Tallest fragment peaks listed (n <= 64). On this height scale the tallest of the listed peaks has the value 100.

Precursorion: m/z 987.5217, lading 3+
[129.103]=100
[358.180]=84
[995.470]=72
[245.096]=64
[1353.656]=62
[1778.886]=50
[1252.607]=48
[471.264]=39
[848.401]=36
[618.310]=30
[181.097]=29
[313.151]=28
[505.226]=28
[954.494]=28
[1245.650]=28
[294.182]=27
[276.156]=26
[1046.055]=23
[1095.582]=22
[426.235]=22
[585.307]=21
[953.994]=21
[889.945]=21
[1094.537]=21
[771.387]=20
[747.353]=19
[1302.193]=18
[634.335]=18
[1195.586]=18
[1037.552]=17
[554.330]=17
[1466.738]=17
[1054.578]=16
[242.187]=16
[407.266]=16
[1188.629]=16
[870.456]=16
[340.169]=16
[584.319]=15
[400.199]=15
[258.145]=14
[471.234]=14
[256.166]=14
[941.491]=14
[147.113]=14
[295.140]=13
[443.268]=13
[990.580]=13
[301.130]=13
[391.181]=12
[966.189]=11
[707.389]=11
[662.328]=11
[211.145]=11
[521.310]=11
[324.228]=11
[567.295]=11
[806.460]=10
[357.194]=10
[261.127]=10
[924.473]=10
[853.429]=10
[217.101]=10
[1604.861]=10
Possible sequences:
1. M[+15.9949]PLLNWVALKPSQITGTVFTELNDEK, secure
Modifications: oxidation on M1
Precursor mass error: +2.3 ppm
Explained intensity: 94%
Backbone bonds with an ion: 22 of 25
Protein match: Formin-like protein 1 (Fmnl1, Q9JL26)
Position in protein: 637-662
Species: Mus musculus
Residues the ladder does not order: M1-P2, P11-Q13
Peak identities: y1-H2O at 129.103, y1 at 147.113, b2-CH4SO at 181.097, internal-PL at 211.145, a2 at 217.101, internal-LK at 242.187, b2 at 245.096, y2-H2O at 258.145, y2 at 276.156, b3-CH4SO at 294.182, internal-PSQ-H2O at 295.140, internal-NW at 301.130, internal-PSQ at 313.151, internal-PLL at 324.228, b3-H2O at 340.169, internal-WVA at 357.194, b3 at 358.180, y3 at 391.181, internal-NWV at 400.199, b4-CH4SO at 407.266, internal-PSQI at 426.235, a4 at 443.268, internal-NWVA at 471.234, b4 at 471.264, y4 at 505.226, b5-CH4SO at 521.310, b5-H2O at 567.295, b5 at 585.307, y5 at 618.310, b6-CH4SO at 707.389, y6 at 747.353, b6 at 771.387, b7-CH4SO at 806.460, y7 at 848.401, b7-NH3 at 853.429, b7 at 870.456, y16^2 at 889.945, b8-NH3 at 924.473, b8 at 941.491, y17^2 at 953.994, y17^2+i at 954.494, p-CH4SO^3 at 966.189, b9-CH4SO at 990.580, y8 at 995.470, b9-NH3 at 1037.552, y19^2 at 1046.055, b9 at 1054.578, y9 at 1094.537, y20^2 at 1095.582, y21^2 at 1188.629, y10 at 1195.586, y22^2 at 1245.650, y11 at 1252.607, y23^2 at 1302.193, y12 at 1353.656, y13 at 1466.738, y16 at 1778.886

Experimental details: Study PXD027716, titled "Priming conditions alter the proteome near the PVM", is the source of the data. Species: Mus musculus. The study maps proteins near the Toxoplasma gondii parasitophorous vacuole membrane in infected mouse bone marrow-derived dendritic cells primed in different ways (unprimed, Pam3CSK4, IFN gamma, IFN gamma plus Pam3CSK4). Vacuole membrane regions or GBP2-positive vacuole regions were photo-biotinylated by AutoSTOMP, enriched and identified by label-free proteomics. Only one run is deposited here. Sample details: strain: T. gondii ME49 expressing GFP and luciferase; material: bone marrow-derived dendritic cells; treatment: Toxoplasma gondii infection; time: 2 h post-infection. The digesting enzyme was trypsin. Instrument and fragmentation method: Q Exactive HF, HCD.